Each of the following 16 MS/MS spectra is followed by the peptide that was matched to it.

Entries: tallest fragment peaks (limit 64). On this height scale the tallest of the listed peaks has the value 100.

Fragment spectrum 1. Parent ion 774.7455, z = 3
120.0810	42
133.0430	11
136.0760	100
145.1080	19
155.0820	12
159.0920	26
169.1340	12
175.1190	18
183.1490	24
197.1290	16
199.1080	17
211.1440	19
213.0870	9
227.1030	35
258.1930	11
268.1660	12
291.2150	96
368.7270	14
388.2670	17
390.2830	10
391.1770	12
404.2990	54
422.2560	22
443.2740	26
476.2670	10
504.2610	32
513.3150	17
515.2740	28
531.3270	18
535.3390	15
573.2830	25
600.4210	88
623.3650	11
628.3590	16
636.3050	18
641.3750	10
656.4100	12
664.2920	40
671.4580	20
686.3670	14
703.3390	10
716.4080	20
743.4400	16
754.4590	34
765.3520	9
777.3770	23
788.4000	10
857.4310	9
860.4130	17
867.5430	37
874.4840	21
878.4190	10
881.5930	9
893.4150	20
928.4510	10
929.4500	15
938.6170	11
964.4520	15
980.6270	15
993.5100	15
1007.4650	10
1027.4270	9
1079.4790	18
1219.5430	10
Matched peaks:
120.0810 F immonium
133.0430 C(cam) immonium
145.1080 intact tag
268.1660 int. GPL
291.2150 y(1)
391.1770 b(2)
404.2990 y(2)
476.2670 a(3)
504.2610 b(3)
600.4210 y(4)
664.2920 b(4)
671.4580 y(5)
777.3770 b(5)
860.4130 b(6)-H2O
878.4190 b(6)
881.5930 y(7)
938.6170 y(8)
1007.4650 b(7)
1219.5430 b(9)-H2O
Peptide matches:
1. [iTRAQ4plex]-DMLC[Carbamidomethyl]ITEETFGPLAPVIK[iTRAQ4plex] (very high)
Intensity explained: 38%
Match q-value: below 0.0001

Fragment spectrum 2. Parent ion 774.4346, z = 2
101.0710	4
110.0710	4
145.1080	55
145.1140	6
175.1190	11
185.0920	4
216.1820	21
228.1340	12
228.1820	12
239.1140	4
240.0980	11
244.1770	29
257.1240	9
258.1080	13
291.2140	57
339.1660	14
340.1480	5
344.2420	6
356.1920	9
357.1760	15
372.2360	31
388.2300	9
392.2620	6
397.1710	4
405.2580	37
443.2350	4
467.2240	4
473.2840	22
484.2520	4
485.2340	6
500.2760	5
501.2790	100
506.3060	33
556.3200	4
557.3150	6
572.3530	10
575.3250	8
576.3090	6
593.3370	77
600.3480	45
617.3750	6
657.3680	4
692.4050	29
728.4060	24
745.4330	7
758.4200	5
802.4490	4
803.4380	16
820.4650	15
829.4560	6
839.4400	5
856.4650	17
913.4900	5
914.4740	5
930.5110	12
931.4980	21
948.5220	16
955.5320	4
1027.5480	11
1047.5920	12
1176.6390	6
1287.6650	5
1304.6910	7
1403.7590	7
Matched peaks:
101.0710 Q immonium
145.1080 intact tag
216.1820 a(1)
228.1340 int. VQ
240.0980 int. QE-H2O
244.1770 b(1)
257.1240 int. QQ
258.1080 int. QE
291.2140 y(1)
339.1660 int. QEV-H2O
344.2420 a(2)
356.1920 int. VQQ
357.1760 int. QEV
372.2360 b(2)
388.2300 y(2)-NH3
405.2580 y(2)
473.2840 a(3)
484.2520 b(3)-NH3
485.2340 int. QEVQ
501.2790 b(3)
506.3060 y(3)
572.3530 a(4)
575.3250 y(4)-H2O
576.3090 y(4)-NH3
593.3370 y(4)
600.3480 b(4)
692.4050 y(5)
728.4060 b(5)
802.4490 y(6)-H2O
803.4380 y(6)-NH3
820.4650 y(6)
839.4400 b(6)-NH3
856.4650 b(6)
930.5110 y(7)-H2O
931.4980 y(7)-NH3
948.5220 y(7)
955.5320 b(7)
1047.5920 y(8)
1176.6390 y(9)
1287.6650 y(10)-NH3
1304.6910 y(10)
Peptide matches:
1. [iTRAQ4plex]-VQEVQQVSTNK[iTRAQ4plex] (very high)
Intensity explained: 86%
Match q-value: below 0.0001

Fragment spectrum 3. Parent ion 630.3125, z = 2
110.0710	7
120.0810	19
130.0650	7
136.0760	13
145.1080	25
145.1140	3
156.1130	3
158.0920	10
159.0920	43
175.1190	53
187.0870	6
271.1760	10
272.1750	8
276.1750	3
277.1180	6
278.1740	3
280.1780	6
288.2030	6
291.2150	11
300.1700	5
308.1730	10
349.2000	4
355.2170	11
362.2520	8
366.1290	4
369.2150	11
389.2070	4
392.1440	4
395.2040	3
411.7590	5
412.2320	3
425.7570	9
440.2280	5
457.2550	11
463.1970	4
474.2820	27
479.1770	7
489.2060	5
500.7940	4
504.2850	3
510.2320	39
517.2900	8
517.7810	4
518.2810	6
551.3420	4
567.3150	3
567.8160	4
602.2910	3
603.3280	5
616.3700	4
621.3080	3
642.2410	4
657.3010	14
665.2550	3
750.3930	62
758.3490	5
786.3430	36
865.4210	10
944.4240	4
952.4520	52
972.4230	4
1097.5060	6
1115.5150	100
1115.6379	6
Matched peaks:
120.0810 F immonium
136.0760 Y immonium
145.1080 intact tag
158.0920 y(1)-NH3
159.0920 W immonium
175.1190 y(1)
271.1760 y(2)-NH3
272.1750 int. WL-CO
277.1180 int. FE
280.1780 a(1)
288.2030 y(2)
300.1700 int. WL
308.1730 b(1)
392.1440 int. DFE
395.2040 b(2)
457.2550 y(3)-NH3
463.1970 int. FEW
474.2820 y(3)
479.1770 int. SDFE
510.2320 b(3)
603.3280 y(4)
621.3080 parent-H2O^2+
657.3010 b(4)
750.3930 y(5)
758.3490 a(5)
786.3430 b(5)
865.4210 y(6)
944.4240 a(6)
952.4520 y(7)
972.4230 b(6)
Peptide matches:
1. [iTRAQ4plex]-YSDFEWLR (very high)
Intensity explained: 65%
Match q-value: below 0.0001

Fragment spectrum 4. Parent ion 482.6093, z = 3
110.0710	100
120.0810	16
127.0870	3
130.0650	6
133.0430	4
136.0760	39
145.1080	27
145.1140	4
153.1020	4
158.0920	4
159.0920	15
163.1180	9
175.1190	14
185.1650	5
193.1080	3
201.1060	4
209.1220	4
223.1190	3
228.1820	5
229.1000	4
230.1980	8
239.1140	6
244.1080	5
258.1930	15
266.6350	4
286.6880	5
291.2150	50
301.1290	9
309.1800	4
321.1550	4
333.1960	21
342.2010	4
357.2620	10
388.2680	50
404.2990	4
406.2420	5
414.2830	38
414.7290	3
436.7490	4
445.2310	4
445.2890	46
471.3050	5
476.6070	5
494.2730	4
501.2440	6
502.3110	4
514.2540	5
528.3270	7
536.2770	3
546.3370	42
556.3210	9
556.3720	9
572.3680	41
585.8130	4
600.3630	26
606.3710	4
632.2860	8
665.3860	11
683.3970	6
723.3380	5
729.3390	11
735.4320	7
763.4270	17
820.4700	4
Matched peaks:
110.0710 H immonium
136.0760 Y immonium
145.1080 intact tag
159.0920 W immonium
230.1980 a(1)
239.1140 int. HT
244.1080 int. GW
258.1930 b(1)
291.2150 y(1)
301.1290 int. YH
333.1960 y(5)-H2O^2+
342.2010 y(5)^2+
357.2620 b(2)
388.2680 y(2)
414.2830 b(3)
414.7290 y(6)-H2O^2+
445.2890 y(3)
476.6070 parent-H2O^3+
528.3270 y(4)-H2O
536.2770 y(8)-H2O^2+
546.3370 y(4)
572.3680 a(4)
585.8130 y(9)-H2O^2+
600.3630 b(4)
665.3860 y(5)-H2O
683.3970 y(5)
735.4320 a(5)
763.4270 b(5)
Peptide matches:
1. [iTRAQ4plex]-IVGWYHTGPK[iTRAQ4plex] (very high)
Intensity explained: 76%
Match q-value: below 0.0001

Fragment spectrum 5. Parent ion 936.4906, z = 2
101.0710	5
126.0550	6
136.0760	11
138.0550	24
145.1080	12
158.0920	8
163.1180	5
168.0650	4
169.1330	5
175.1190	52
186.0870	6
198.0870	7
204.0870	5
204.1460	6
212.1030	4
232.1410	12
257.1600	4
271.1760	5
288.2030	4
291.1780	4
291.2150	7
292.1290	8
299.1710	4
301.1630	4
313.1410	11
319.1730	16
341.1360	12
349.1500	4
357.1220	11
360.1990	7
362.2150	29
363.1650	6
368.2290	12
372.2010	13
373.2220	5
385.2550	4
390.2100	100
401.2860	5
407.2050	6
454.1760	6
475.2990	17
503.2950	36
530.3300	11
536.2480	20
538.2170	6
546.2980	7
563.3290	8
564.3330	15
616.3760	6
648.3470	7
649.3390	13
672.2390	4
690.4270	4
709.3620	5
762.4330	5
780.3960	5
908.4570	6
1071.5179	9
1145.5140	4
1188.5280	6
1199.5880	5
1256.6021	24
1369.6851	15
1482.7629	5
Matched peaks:
101.0710 Q immonium
136.0760 Y immonium
145.1080 intact tag
158.0920 y(1)-NH3
175.1190 y(1)
186.0870 int. GQ
204.1460 a(1)
232.1410 b(1)
257.1600 y(2)-NH3
291.1780 a(2)
292.1290 int. QY
299.1710 int. LGQ
301.1630 b(2)-H2O
319.1730 b(2)
349.1500 int. GQY
362.2150 a(3)
363.1650 int. YQA
372.2010 b(3)-H2O
390.2100 b(3)
475.2990 a(4)
503.2950 b(4)
546.2980 y(5)
616.3760 b(5)
709.3620 y(6)
780.3960 y(7)
908.4570 y(8)
1071.5179 y(9)
1199.5880 y(10)
1256.6021 y(11)
1369.6851 y(12)
1482.7629 y(13)
Peptide matches:
1. [iTRAQ4plex]-SSAILGQYQAYSGQVR (very high)
Intensity explained: 63%
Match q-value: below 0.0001

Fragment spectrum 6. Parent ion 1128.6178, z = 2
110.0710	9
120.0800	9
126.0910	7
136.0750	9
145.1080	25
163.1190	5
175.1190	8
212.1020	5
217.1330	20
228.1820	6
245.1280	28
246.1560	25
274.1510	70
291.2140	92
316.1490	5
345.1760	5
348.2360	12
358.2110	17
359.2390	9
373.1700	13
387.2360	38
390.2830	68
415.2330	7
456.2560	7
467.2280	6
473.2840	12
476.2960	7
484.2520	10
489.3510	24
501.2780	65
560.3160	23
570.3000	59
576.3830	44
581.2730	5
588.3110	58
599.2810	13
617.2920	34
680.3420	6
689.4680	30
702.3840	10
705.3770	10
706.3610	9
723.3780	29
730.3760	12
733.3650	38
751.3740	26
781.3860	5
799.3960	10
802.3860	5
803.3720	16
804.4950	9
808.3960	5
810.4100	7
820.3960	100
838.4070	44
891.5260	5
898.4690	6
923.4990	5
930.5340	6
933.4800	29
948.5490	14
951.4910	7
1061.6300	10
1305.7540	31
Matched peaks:
120.0800 F immonium
136.0750 Y immonium
145.1080 intact tag
217.1330 int. PF-CO
245.1280 int. PF
246.1560 a(1)
274.1510 b(1)
291.2140 y(1)
316.1490 int. SDI
358.2110 int. IPF
359.2390 a(2)
373.1700 int. LGSD
387.2360 b(2)
390.2830 y(2)
415.2330 int. PFLG
473.2840 a(3)
484.2520 b(3)-NH3
489.3510 y(3)
501.2780 b(3)
560.3160 a(4)
570.3000 b(4)-H2O
576.3830 y(4)
588.3110 b(4)
617.2920 int. PFLGSD
689.4680 y(5)
723.3780 a(5)
733.3650 b(5)-H2O
751.3740 b(5)
804.4950 y(6)
810.4100 a(6)
820.3960 b(6)-H2O
838.4070 b(6)
891.5260 y(7)
923.4990 a(7)
930.5340 y(8)-H2O
933.4800 b(7)-H2O
948.5490 y(8)
951.4910 b(7)
1061.6300 y(9)
1305.7540 y(11)
Peptide matches:
1. [iTRAQ4plex]-ELNSYSIPFLGSDISVVK[iTRAQ4plex] (very high)
Intensity explained: 86%
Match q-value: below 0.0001

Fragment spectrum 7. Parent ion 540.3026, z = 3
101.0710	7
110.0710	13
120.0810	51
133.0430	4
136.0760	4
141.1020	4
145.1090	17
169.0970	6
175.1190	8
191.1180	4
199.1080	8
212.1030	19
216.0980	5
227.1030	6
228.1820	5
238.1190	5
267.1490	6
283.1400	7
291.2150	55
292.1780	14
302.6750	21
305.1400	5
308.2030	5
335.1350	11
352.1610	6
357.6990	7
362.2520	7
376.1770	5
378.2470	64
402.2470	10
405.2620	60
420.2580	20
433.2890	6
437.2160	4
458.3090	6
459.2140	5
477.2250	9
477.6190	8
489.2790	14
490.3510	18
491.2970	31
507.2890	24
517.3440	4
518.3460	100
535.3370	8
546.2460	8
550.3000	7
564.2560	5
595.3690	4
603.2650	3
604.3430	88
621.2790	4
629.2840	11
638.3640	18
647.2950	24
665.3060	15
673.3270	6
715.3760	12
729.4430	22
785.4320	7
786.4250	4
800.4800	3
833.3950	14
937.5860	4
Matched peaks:
101.0710 Q immonium
120.0810 F immonium
145.1090 intact tag
199.1080 int. PE-CO
212.1030 int. PN
216.0980 int. SQ
227.1030 int. PE
283.1400 int. PNA
291.2150 y(1)
292.1780 b(1)
302.6750 y(4)^2+
357.6990 y(5)-H2O^2+
378.2470 y(2)
405.2620 b(2)
489.2790 y(3)-H2O
490.3510 a(3)
507.2890 y(3)
518.3460 b(3)
604.3430 y(4)
715.3760 y(5)-NH3
729.4430 b(5)
800.4800 b(6)
Peptide matches:
1. [iTRAQ4plex]-FLIPNASQPESK[iTRAQ4plex] (high)
Intensity explained: 64%
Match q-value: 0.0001

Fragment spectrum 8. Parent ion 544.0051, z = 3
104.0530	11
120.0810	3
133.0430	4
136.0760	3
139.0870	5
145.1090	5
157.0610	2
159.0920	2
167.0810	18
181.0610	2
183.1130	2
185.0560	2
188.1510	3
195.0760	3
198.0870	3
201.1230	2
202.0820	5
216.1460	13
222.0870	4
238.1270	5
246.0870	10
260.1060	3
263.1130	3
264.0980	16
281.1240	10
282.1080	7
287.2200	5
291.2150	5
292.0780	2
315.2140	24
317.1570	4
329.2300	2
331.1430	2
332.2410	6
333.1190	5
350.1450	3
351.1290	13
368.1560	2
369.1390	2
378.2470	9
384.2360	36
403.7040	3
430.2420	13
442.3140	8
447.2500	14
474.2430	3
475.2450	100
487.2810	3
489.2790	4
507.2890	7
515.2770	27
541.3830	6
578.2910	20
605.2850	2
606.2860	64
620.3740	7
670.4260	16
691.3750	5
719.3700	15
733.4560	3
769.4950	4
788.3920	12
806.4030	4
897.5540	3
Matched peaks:
145.1090 intact tag
188.1510 a(1)
216.1460 b(1)
291.2150 y(1)
329.2300 b(2)
378.2470 y(2)
442.3140 b(3)
489.2790 y(3)-H2O
507.2890 y(3)
541.3830 b(4)
620.3740 y(4)
670.4260 b(5)
733.4560 y(5)
769.4950 b(6)
897.5540 b(7)
Peptide matches:
1. [iTRAQ4plex]-ALLVEVQLLESK[iTRAQ4plex] (high)
Intensity explained: 16%
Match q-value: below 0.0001

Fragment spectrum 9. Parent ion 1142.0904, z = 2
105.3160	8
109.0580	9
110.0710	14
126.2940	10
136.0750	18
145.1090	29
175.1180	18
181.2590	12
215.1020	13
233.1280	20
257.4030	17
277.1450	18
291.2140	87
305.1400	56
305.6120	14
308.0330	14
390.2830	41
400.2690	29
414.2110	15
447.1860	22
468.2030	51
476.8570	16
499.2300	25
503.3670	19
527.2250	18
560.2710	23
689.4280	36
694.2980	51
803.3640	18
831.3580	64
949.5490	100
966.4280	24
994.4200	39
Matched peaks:
110.0710 H immonium
136.0750 Y immonium
145.1090 intact tag
277.1450 a(1)
291.2140 y(1)
305.1400 b(1)
390.2830 y(2)
414.2110 int. HYI
447.1860 int. PYGE
468.2030 b(2)
503.3670 y(3)
527.2250 int. YPEH
560.2710 int. PYGEL
689.4280 y(5)
694.2980 b(4)
803.3640 a(5)
831.3580 b(5)
949.5490 y(7)
966.4280 a(6)
994.4200 b(6)
Peptide matches:
1. [iTRAQ4plex]-C[Carbamidomethyl]YPEHYIAGVPYGELVK[iTRAQ4plex] (very high)
Intensity explained: 78%
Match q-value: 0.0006

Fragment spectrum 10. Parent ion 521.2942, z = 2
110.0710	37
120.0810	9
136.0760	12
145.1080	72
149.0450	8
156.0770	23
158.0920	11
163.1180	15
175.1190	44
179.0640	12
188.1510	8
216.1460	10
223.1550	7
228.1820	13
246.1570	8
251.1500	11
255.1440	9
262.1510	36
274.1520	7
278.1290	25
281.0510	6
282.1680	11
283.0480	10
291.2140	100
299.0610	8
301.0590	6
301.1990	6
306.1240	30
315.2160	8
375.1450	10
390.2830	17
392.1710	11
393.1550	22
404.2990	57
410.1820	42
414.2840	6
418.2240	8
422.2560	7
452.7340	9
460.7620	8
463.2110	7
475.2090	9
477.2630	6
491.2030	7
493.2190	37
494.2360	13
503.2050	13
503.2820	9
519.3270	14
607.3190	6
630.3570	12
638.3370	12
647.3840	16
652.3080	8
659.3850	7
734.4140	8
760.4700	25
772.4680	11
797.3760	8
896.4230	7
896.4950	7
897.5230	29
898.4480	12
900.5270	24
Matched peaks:
136.0760 Y immonium
145.1080 intact tag
246.1570 a(1)
274.1520 b(1)
291.2140 y(1)
390.2830 y(2)
652.3080 b(5)
Peptide matches:
1. [iTRAQ4plex]-ETGYGVK[iTRAQ4plex] (high)
Intensity explained: 21%
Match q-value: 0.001

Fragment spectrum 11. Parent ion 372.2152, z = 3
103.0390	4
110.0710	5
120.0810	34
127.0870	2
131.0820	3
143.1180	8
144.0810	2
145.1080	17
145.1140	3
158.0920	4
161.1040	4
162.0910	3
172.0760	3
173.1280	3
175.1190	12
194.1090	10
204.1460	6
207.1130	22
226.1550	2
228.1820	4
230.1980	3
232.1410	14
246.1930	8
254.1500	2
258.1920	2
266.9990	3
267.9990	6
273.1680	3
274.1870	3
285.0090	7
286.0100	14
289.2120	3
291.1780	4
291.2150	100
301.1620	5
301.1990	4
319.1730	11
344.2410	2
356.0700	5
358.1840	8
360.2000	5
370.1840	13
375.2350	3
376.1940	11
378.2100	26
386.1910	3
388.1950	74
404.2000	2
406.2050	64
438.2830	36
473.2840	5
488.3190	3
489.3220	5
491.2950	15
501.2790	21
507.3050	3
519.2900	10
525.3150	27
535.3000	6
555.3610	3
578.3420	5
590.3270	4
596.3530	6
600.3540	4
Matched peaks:
120.0810 F immonium
145.1080 intact tag
204.1460 a(1)
232.1410 b(1)
274.1870 y(1)-NH3
291.1780 a(2)
291.2150 y(1)
301.1620 b(2)-H2O
319.1730 b(2)
378.2100 a(3)
388.1950 b(3)-H2O
406.2050 b(3)
438.2830 y(2)
491.2950 a(4)
501.2790 b(4)-H2O
507.3050 y(3)-H2O
519.2900 b(4)
525.3150 y(3)
578.3420 y(4)-H2O
590.3270 b(5)
596.3530 y(4)
Peptide matches:
1. [iTRAQ4plex]-SSSIASFK[iTRAQ4plex] (very high)
Intensity explained: 68%
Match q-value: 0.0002

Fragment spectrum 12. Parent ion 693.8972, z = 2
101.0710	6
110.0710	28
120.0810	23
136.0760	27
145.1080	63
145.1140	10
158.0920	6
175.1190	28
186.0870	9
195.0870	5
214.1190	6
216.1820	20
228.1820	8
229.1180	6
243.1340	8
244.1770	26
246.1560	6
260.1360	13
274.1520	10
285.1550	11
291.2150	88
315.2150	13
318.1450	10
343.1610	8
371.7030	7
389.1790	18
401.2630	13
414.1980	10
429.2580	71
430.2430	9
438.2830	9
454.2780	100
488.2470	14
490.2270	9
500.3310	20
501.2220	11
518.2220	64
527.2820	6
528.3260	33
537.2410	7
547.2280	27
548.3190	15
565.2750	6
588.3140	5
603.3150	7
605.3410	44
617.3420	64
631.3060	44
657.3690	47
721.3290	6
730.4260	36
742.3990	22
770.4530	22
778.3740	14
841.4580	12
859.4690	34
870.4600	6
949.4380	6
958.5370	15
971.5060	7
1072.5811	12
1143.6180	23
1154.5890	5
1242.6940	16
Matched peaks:
136.0760 Y immonium
145.1080 intact tag
158.0920 int. AN-CO
186.0870 int. AN
214.1190 int. NV
216.1820 a(1)
229.1180 int. VE
243.1340 int. EL
244.1770 b(1)
285.1550 int. ANV
291.2150 y(1)
315.2150 b(2)
343.1610 int. NVE
401.2630 a(3)
414.1980 int. ANVE
429.2580 b(3)
454.2780 y(2)
500.3310 a(4)
528.3260 b(4)
617.3420 y(3)
657.3690 b(5)
730.4260 y(4)
770.4530 b(6)
841.4580 y(5)-H2O
859.4690 y(5)
958.5370 y(6)
1072.5811 y(7)
1143.6180 y(8)
Peptide matches:
1. [iTRAQ4plex]-VANVELYYK[iTRAQ4plex] (very high)
Intensity explained: 60%
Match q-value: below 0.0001

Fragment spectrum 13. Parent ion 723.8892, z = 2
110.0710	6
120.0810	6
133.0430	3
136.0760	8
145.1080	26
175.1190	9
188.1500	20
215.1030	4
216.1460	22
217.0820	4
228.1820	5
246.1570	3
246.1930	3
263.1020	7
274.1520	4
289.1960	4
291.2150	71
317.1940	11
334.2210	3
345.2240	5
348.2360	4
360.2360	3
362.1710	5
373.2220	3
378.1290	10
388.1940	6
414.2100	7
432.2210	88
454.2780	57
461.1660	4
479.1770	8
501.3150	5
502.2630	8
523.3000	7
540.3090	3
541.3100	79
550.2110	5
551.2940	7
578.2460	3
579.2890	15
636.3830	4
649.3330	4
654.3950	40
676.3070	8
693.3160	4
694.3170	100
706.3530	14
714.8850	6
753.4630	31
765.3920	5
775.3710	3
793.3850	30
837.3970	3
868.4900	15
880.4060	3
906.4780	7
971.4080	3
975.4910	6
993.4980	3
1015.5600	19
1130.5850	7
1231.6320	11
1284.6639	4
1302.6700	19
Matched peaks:
120.0810 F immonium
136.0760 Y immonium
145.1080 intact tag
188.1500 a(1)
215.1030 int. DV
216.1460 b(1)
217.0820 int. TD
263.1020 int. DF
289.1960 a(2)
291.2150 y(1)
317.1940 b(2)
362.1710 int. FDV
378.1290 int. DFD
414.2100 b(3)-H2O
432.2210 b(3)
454.2780 y(2)
479.1770 int. TDFD
523.3000 y(3)-H2O
541.3100 y(3)
551.2940 a(4)
579.2890 b(4)
636.3830 y(4)-H2O
654.3950 y(4)
676.3070 b(5)-H2O
694.3170 b(5)
714.8850 parent-H2O^2+
753.4630 y(5)
765.3920 a(6)
775.3710 b(6)-H2O
793.3850 b(6)
868.4900 y(6)
975.4910 b(8)-H2O
993.4980 b(8)
1015.5600 y(7)
1130.5850 y(8)
1231.6320 y(9)
Peptide matches:
1. [iTRAQ4plex]-ATDFDVLSYK[iTRAQ4plex] (very high)
Intensity explained: 84%
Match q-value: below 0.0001

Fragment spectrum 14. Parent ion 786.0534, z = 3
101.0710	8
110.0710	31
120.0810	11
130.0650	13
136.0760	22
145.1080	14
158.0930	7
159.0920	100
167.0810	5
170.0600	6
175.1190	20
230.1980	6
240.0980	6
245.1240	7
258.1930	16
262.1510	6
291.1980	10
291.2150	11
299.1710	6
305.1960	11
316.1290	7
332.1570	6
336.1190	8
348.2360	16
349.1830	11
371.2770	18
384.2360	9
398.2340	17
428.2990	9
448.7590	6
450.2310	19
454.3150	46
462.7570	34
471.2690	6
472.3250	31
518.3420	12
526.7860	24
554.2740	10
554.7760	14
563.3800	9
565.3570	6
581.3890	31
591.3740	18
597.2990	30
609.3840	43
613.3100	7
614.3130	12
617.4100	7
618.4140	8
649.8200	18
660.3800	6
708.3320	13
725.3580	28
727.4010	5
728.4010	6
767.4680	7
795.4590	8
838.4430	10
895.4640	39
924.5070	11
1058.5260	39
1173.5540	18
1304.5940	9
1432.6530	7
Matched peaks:
101.0710 Q immonium
110.0710 H immonium
120.0810 F immonium
136.0760 Y immonium
145.1080 intact tag
158.0930 y(1)-NH3
159.0920 W immonium
175.1190 y(1)
230.1980 a(1)
245.1240 y(2)-NH3
258.1930 b(1)
262.1510 y(2)
299.1710 int. GLQ
305.1960 b(4)^2+
316.1290 int. WE
332.1570 y(3)-NH3
336.1190 int. DYG
349.1830 y(3)
371.2770 b(2)
398.2340 b(5)^2+
450.2310 y(4)
454.3150 b(3)-H2O
462.7570 b(6)^2+
472.3250 b(3)
526.7860 b(7)^2+
581.3890 a(4)
591.3740 b(4)-H2O
597.2990 y(5)
609.3840 b(4)
649.8200 b(9)^2+
708.3320 y(6)-NH3
725.3580 y(6)
767.4680 a(5)
795.4590 b(5)
838.4430 y(7)
895.4640 y(8)
924.5070 b(6)
1058.5260 y(9)
1173.5540 y(10)
1304.5940 y(11)
1432.6530 y(12)
Peptide matches:
1. [iTRAQ4plex]-LLTHWEQMDYGLQFTSSR (very high)
Intensity explained: 80%
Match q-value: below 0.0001

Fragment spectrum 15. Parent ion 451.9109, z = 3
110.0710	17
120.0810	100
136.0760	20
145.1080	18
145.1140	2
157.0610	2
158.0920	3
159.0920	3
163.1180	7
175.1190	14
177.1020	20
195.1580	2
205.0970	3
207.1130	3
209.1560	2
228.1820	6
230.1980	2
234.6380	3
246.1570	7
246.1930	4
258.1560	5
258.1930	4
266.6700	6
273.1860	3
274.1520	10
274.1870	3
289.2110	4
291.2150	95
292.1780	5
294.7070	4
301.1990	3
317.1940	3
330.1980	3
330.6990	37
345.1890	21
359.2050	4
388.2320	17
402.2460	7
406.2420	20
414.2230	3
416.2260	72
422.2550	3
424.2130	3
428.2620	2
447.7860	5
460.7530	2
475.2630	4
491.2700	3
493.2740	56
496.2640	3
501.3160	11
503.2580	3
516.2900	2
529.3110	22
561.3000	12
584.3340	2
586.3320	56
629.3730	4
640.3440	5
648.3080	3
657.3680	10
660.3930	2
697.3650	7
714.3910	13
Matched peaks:
120.0810 F immonium
145.1080 intact tag
177.1020 int. GF-CO
205.0970 int. GF
246.1570 a(1)
274.1520 b(1)
274.1870 y(1)-NH3
291.2150 y(1)
317.1940 a(2)
345.1890 b(2)
388.2320 a(3)
406.2420 y(2)
416.2260 b(3)
460.7530 y(8)-H2O^2+
475.2630 y(3)-H2O
493.2740 y(3)
501.3160 a(4)
529.3110 b(4)
586.3320 b(5)
629.3730 a(6)
640.3440 y(4)
657.3680 b(6)
697.3650 y(5)
714.3910 b(7)
Peptide matches:
1. [iTRAQ4plex]-EAALGAGFSDK[iTRAQ4plex] (very high)
Intensity explained: 72%
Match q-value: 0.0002

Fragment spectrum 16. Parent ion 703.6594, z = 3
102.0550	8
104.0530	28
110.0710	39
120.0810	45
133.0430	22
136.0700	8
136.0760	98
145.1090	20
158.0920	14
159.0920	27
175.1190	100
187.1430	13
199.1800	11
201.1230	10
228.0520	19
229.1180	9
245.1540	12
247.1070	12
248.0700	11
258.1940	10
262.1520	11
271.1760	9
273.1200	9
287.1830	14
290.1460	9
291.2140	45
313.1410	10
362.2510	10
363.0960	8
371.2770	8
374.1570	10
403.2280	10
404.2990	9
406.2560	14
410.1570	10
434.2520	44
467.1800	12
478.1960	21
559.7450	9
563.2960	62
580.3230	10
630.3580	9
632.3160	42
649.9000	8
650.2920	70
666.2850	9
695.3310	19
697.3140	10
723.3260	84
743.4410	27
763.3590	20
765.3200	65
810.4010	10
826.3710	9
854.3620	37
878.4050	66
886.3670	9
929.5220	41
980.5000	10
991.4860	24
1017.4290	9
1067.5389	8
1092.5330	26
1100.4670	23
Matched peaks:
102.0550 E immonium
104.0530 M immonium
120.0810 F immonium
133.0430 C(cam) immonium
136.0760 Y immonium
145.1090 intact tag
158.0920 y(1)-NH3
175.1190 y(1)
201.1230 int. LD-CO
229.1180 int. LD
248.0700 int. SC[Carbamidomethyl]
273.1200 y(2)-NH3
287.1830 b(2)
290.1460 y(2)
363.0960 int. DSC[Carbamidomethyl]
374.1570 y(6)-H2O^2+
403.2280 y(3)
406.2560 a(3)
434.2520 b(3)
563.2960 b(4)
650.2920 y(5)
695.3310 a(5)
723.3260 b(5)
765.3200 y(6)
826.3710 a(6)
854.3620 b(6)
878.4050 y(7)
991.4860 y(8)
1017.4290 b(7)
1092.5330 y(9)
1100.4670 b(8)-H2O
Peptide matches:
1. [iTRAQ4plex]-AAFEC[Carbamidomethyl]MYTLLDSC[Carbamidomethyl]LDR (very high)
Intensity explained: 65%
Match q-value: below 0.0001

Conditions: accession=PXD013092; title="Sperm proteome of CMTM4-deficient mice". This one is from Mus musculus. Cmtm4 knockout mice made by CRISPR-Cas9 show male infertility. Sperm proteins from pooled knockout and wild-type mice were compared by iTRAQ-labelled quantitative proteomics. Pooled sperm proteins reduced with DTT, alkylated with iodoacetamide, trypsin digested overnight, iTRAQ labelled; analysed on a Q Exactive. The sample: material: sperm; itraq mix: Cmtm4 knockout and wild type. Digestion was done with trypsin. Recorded on Q Exactive.